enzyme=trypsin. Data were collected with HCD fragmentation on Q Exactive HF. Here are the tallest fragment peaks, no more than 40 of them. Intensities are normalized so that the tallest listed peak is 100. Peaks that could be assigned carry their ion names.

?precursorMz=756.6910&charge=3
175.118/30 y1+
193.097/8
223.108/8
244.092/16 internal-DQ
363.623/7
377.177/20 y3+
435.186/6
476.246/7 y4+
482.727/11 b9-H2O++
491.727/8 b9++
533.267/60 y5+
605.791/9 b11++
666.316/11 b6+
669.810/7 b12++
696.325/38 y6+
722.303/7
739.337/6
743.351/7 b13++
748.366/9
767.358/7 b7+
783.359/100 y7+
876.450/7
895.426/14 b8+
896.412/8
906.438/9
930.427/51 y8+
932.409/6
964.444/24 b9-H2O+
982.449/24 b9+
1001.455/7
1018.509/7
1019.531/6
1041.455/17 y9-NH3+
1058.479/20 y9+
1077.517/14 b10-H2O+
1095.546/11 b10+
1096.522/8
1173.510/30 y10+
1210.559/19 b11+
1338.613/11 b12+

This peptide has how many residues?
Length: 20 residues.

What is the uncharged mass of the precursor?
Result 2267.051 Da; calc: (m/z − 1.00728) × 3.

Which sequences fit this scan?
1) LTGQHETQSIDQFSYGVSDR 99%

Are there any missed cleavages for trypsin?
No.

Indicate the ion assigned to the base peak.
The peak at m/z 783.359 comes from y7+, that is, the last 7 residues (SYGVSDR), charge 1+.

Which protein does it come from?
Glutamine synthetase (JAZ07_19080, A0A9E4P3A1, Candidatus Thiodiazotropha), residues 271 to 290.

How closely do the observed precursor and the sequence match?
theoretical_mz=756.6891; error=+2.5 ppm.